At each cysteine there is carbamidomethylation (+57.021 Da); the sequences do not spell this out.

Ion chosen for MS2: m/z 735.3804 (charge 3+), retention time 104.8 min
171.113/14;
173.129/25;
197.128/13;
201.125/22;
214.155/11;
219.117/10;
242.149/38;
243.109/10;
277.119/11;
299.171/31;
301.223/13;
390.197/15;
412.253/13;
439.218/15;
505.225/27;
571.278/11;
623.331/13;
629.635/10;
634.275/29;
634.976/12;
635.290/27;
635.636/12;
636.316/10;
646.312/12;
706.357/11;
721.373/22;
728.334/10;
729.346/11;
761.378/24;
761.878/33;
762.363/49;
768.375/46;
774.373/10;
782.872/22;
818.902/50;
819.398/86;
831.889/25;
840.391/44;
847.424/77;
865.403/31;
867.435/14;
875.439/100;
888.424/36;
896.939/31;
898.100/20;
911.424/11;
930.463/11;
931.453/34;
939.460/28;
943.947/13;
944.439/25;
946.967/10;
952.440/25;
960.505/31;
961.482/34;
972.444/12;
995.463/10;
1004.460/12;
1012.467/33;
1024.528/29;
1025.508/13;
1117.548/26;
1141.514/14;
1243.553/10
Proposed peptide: [+43.0058]-LGIQLDFEKNQLKEDQDK
Estimated confidence: strong
Molecular formula: C95H154N26O34; Theoretical neutral mass: 2203.1121 Da; Bonds covered: 11 of 17; From protein: Structural maintenance of chromosomes protein 1A (SMC1A, Q14683); Residues: 817-834; Measured neutral mass: 2203.119 Da
Peaks accounted for:
| m/z | ion |
|---|---|
| 299.17 | int GIQ |
| 390.20 | y3 |
| 412.25 | int GIQL |
| 505.23 | y4 |
| 623.33 | y10++ |
| 634.28 | y5 |
| 761.38 | y12++ |
| 761.88 | y12++ isotope |
| 762.36 | y6 |
| 818.90 | y13++ |
| 819.40 | y13++ isotope |
| 875.44 | y7 |
| 930.46 | y15-H2O++ |
| 939.46 | y15++ |
| 1024.53 | y17++ |
| 1117.55 | y9 |

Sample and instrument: The sample comes from Homo sapiens. Recorded for this sample: strain: LoVo. Digestion: trypsin. Which fragmentation method? HCD.